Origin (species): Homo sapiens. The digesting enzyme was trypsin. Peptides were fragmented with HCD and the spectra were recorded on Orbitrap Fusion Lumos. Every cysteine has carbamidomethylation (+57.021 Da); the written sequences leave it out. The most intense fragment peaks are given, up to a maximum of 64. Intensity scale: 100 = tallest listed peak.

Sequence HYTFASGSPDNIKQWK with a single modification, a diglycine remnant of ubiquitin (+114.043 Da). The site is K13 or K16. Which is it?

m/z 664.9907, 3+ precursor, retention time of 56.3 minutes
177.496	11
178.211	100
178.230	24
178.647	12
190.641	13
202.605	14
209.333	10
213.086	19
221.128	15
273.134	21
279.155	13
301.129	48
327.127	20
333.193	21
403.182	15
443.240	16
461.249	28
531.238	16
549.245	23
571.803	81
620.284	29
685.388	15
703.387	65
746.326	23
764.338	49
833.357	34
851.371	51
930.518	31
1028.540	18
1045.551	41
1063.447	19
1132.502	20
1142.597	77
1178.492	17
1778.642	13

Modified at K13: HYTFASGSPDNIK[+114.0429]QWK. On the basis of y2 at 333.193 and y3 at 461.249, the site that fits is K13, not K16.

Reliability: 99%
Peak assignments: 213.09: internal-PD; 273.13: a2; 301.13: b2; 333.19: y2; 443.24: y3-H2O; 461.25: y3; 531.24: b4-H2O; 549.25: b4; 571.80: y8++; 620.28: b5; 703.39: y4; 746.33: b7-H2O; 764.34: b7; 833.36: b8-H2O; 851.37: b8; 930.52: y6; 1045.55: y7; 1063.45: b10; 1142.60: y8